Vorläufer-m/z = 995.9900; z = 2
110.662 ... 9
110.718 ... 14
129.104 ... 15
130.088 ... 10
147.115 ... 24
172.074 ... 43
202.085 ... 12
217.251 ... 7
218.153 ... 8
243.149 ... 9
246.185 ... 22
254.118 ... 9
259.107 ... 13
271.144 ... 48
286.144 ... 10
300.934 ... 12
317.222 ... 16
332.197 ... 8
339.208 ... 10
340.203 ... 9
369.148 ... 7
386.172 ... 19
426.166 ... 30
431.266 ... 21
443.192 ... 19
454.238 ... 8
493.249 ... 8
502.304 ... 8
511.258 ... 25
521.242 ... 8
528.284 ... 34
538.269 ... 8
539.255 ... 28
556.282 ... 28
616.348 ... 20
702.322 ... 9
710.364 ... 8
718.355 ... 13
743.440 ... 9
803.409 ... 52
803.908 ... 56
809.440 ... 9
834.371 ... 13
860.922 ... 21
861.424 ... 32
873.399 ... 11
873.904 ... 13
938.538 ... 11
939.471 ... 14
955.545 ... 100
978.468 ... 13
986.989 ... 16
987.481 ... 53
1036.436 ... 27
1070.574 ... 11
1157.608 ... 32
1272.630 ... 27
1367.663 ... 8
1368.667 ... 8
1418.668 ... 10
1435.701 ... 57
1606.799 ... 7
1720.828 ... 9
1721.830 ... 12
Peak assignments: y(1)+ (147.12); y(2)+ (246.19); y(3)+ (317.22); y(4)+ (431.27); y(5)+ (502.30); y(6)+ (616.35); y(9)+ (955.55); y(10)+ (1070.57); y(11)+ (1157.61); y(12)+ (1272.63); y(13)+ (1435.70); y(13)++ (718.36); y(15)++ (803.41); y(16)+ (1720.83); y(16)++ (860.92); b(2)+ (172.07); b(3)+ (271.14); b(4)+ (386.17); b(5)+ (443.19); b(6)+ (556.28); b(8)+ (834.37); b(10)+ (1036.44); b(17)++ (873.40); y(1)-H2O+ (129.10); y(1)-NH3+ (130.09); y(13)-NH3+ (1418.67); b(3)-NH3+ (254.12); b(4)-NH3+ (369.15); b(5)-NH3+ (426.17); b(6)-H2O+ (538.27); b(6)-NH3+ (539.26); b(7)-NH3+ (702.32); a(3)+ (243.15); a(6)+ (528.28); p-H2O++ (986.99); p-NH3++ (987.48); int(DGI) (286.14); int(PNK) (340.20); y(15)++ 13C (803.91); y(16)++ 13C (861.42); b(17)++ 13C (873.90); y(16)+ 13C (1721.83)
Interpretation: NGVDGIYDSDPNKNANAVK
How sure: 0.99
PTMs: none
Molecular formula: C83H131N25O32
Theoretical neutral mass: 1989.9392 Da
Intensity explained: 82%
Bonds covered: 15 of 18
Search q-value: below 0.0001

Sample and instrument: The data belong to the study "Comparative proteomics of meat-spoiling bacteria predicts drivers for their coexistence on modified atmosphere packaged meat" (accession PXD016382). Sample conditions: material: bacterial cells; medium: meat simulation medium; time: exponential growth phase. The enzyme used for digestion was trypsin. Instrument used: Q Exactive HF-X. Fragmentation used: HCD.